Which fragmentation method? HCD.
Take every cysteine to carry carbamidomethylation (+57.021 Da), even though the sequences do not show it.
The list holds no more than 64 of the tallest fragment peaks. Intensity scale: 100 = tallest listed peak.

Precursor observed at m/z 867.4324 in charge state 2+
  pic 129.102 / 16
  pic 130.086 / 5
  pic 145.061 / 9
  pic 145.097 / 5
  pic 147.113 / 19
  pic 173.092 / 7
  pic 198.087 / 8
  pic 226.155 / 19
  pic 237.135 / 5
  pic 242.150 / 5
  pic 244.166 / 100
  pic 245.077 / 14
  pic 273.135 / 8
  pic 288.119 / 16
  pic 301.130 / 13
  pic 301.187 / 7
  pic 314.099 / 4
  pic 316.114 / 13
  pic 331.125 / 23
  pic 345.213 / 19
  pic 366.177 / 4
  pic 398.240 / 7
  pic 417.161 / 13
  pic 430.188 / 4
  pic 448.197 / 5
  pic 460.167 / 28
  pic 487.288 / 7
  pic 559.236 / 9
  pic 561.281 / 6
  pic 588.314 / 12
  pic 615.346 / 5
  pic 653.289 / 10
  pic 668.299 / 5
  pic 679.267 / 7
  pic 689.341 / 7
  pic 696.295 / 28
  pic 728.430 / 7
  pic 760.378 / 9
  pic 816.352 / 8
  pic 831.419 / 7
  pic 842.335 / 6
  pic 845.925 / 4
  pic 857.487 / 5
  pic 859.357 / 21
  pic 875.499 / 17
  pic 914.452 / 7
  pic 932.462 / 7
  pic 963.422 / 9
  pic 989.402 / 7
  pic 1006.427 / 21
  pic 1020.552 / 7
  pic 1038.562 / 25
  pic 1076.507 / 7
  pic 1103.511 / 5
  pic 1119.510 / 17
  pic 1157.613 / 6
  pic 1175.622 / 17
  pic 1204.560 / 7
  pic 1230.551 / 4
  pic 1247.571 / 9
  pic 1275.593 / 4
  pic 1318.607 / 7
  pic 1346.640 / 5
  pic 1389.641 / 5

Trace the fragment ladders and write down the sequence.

The neutral mass of the precursor (m/z 867.4324, 2+) is 1732.850 Da.

The y-ion series, read from the C-terminus, with a start of 19.018 (water plus a proton):
y1 147.113: +128.095 = K
y2 244.166: +97.053 = P
y3 345.213: +101.047 = T
y5 487.288: +142.075 = tentatively A + A
y6 615.346: +128.058 = Q
y7 728.430: +113.084 = L/I
y8 875.499: +147.069 = F
y9 1038.562: +163.063 = Y
y10 1175.622: +137.060 = H
How far from the last y ion to MH+? 558.24 = residues not identified by this step

b series, reading in from the N-terminus, initial value a proton (1.007):
b? 145.061: +144.054 = possibly G + S
b? 331.125: +186.064 = possibly W, or A + D, or E + G
b? 460.167: +129.042 = E
b? 559.236: +99.069 = V
b? 696.295: +137.059 = H
b? 859.357: +163.062 = Y
b? 1006.427: +147.070 = F
b? 1119.510: +113.083 = L/I
b? 1247.571: +128.061 = Q
b? 1318.607: +71.036 = A
b? 1389.641: +71.034 = A
Final b -> MH+ less water: 326.21 = residues not identified by this step

So far the sequence reads [gap 144.054][gap 186.064]EVHYFLQAATPK, with masses in place of the unread parts. L is written for L/I.

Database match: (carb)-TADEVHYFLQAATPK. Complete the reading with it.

- (carb)-T: calculated 144.053, observed 144.054
- AD: calculated 186.064, observed 186.064
Total: 1732.842 Da calculated, 1732.850 Da from the precursor.

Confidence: confident, 99%
Peak labels: 129.102 = y1-H2O; 130.086 = y1-NH3; 145.061 = b1; 145.097 = int(AT-CO); 147.113 = y1; 173.092 = int(AT); 198.087 = b2-H2O; 226.155 = y2-H2O; 237.135 = int(VH); 242.150 = int(LQ); 244.166 = y2; 245.077 = int(DE); 273.135 = int(HY-CO); 301.130 = int(HY); 316.114 = int(ADE); 331.125 = b3; 345.213 = y3; 366.177 = int(EVH); 398.240 = y4-H2O; 448.197 = int(HYF); 460.167 = b4; 487.288 = y5; 559.236 = b5; 561.281 = int(HYFL); 588.314 = y10++; 615.346 = y6; 668.299 = a6; 696.295 = b6; 728.430 = y7; 857.487 = y8-H2O; 859.357 = b7; 875.499 = y8; 1006.427 = b8; 1020.552 = y9-H2O; 1038.562 = y9; 1119.510 = b9; 1157.613 = y10-H2O; 1175.622 = y10; 1230.551 = b10-NH3; 1247.571 = b10; 1318.607 = b11; 1389.641 = b12